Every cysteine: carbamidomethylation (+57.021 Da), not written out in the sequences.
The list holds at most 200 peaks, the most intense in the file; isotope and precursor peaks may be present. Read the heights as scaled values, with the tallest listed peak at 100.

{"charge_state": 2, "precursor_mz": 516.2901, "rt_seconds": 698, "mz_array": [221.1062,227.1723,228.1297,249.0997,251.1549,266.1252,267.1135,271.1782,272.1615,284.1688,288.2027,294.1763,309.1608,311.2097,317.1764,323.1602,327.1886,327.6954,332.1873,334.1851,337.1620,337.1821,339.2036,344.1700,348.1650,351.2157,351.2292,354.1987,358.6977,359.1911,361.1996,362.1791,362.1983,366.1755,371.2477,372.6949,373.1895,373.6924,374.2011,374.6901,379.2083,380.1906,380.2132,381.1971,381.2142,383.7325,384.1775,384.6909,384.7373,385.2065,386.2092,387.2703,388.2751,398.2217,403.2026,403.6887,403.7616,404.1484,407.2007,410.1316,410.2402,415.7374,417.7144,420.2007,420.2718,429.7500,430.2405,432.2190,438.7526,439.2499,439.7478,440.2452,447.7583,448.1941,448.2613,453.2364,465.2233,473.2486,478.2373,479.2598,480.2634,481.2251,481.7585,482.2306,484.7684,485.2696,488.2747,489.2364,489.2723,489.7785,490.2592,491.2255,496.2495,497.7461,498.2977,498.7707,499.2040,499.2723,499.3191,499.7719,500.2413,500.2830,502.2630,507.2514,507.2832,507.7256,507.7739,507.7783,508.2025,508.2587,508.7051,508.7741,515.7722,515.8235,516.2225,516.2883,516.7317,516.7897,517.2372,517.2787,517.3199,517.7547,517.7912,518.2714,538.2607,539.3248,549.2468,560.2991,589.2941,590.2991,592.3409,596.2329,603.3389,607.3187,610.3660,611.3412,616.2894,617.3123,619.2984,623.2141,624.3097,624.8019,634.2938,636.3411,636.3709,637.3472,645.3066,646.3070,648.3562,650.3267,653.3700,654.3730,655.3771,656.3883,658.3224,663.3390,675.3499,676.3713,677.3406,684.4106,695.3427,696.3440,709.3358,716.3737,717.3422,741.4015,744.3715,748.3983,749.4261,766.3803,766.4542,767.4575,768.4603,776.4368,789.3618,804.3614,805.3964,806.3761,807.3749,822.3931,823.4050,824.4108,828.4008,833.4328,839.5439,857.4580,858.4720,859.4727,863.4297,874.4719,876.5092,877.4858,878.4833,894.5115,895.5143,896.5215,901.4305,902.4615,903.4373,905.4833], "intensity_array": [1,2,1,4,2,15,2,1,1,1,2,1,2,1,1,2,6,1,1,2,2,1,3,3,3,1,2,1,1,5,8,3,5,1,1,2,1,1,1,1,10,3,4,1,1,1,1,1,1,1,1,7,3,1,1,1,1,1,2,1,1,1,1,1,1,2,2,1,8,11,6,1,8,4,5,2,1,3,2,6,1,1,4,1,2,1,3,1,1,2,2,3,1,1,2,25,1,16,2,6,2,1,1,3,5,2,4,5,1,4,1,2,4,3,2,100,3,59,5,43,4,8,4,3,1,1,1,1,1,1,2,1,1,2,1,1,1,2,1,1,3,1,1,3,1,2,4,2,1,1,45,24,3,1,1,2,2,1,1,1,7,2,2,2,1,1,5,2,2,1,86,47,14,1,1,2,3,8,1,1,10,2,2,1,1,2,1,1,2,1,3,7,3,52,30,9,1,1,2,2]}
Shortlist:
1. HQLHEVIR [confident]
Mods: none
Error: -1.5 ppm
Backbone bonds with an ion: 6 of 7
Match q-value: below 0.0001
Measured neutral mass: 1030.566 Da
Peak identities:
516.2883: precursor++
766.4542: y6
516.7897: precursor++ isotope
894.5115: y7
767.4575: y6 isotope
653.3700: y5
895.5143: y7 isotope
654.3730: y5 isotope
266.1252: b2
768.4603: y6 2nd isotope
439.2499: y7-NH3++
379.2083: b3
896.5215: y7 2nd isotope
361.1996: b3-H2O
447.7583: y7++
438.7526: y7-H2O++
387.2703: y3
877.4858: y7-NH3
479.2598: int. LHEV
327.1886: y5++
439.7478: y7-NH3++ isotope
448.2613: y7++ isotope
744.3715: b6
507.2832: precursor-H2O++
507.7783: precursor-NH3++
380.2132: b3 isotope
645.3066: b5
249.0997: b2-NH3
380.1906: int. LHE
655.3771: y5 2nd isotope
878.4833: y7-NH3 isotope
636.3411: y5-NH3
876.5092: y7-H2O
348.1650: int. HEV-H2O
362.1791: b3-NH3
388.2751: y3 isotope
857.4580: b7
498.2977: y4-H2O
288.2027: y2
749.4261: y6-NH3
372.6949: b6++
617.3123: a5
637.3472: y5-NH3 isotope
646.3070: b5 isotope
323.1602: b5++
383.7325: y6++
351.2157: a3
381.1971: int. LHE isotope
271.1782: y2-NH3
440.2452: y7-NH3++ 2nd isotope
381.2142: b3 2nd isotope
480.2634: int. LHEV isotope
366.1755: int. HEV

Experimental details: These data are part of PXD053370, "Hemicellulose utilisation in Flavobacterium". Species: Flavobacterium sp. F52. Sample conditions: strain: DSM2064 (UW101); material: whole cells; medium: minimal A medium with glucose. Protein digestion was performed with trypsin. Instrument for these spectra: Orbitrap Fusion.